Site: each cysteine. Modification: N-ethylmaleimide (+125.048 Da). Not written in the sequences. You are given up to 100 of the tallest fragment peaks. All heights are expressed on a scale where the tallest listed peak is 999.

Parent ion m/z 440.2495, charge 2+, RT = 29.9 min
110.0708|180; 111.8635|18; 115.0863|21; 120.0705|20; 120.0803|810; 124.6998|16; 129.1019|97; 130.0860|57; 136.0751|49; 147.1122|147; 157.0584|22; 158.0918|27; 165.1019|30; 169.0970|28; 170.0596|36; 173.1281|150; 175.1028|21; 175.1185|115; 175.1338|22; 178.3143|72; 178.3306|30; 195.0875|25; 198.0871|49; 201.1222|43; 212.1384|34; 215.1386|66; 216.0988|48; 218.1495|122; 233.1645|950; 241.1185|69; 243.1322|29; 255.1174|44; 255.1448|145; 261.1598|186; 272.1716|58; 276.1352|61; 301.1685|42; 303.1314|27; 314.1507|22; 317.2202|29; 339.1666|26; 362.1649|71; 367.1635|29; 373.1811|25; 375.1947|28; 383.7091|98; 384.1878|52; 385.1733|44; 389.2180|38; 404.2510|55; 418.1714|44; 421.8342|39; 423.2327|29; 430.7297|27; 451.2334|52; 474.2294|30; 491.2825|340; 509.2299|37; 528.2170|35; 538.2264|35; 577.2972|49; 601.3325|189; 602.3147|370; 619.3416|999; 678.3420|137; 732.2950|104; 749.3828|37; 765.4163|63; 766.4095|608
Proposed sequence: LFQSSVAK
Probability correct: 0.99
Modified residues: none
Formula: C40H66N10O12
Explained intensity: 70%
Backbone bonds with an ion: 7 of 7
Source protein: BY PROTMAP: gi|472582500|gb|EMS20186.1| BAR adaptor protein [Rhodosporidium toruloides NP11] gi|647402372|emb|CDR48626.1| RHTO0S19e01024g1_1 [Rhodosporidium toruloides] (FGENESH: predicted gene_13.184, A0A0K3CND9)
Position in protein: 56-63
Organism: Rhodotorula toruloides
Fragment assignments: immonium F (120.0803) | y1-H2O (129.1019) | y1-NH3 (130.0860) | y1 (147.1122) | internal QS-H2O (198.0871) | y2-NH3 (201.1222) | internal QS (216.0988) | y2 (218.1495) | a2 (233.1645) | b2 (261.1598) | internal FQ (276.1352) | y6-H2O++ (301.1685) | internal QSS (303.1314) | y3 (317.2202) | y7-NH3++ (375.1947) | y7++ (383.7091) | b3 (389.2180) | y4 (404.2510) | y5 (491.2825) | y6-H2O (601.3325) | y6-NH3 (602.3147) | y6 (619.3416) | y7-NH3 (749.3828) | y7 (766.4095)

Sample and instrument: Species in the dataset: Yarrowia lipolytica and Rhodotorula toruloides. Experimental condition: strain: IFO0880; material: cells; method: label-free data-dependent acquisition, Orbitrap Fusion Lumos. Protease: trypsin. Method used for fragmentation: HCD.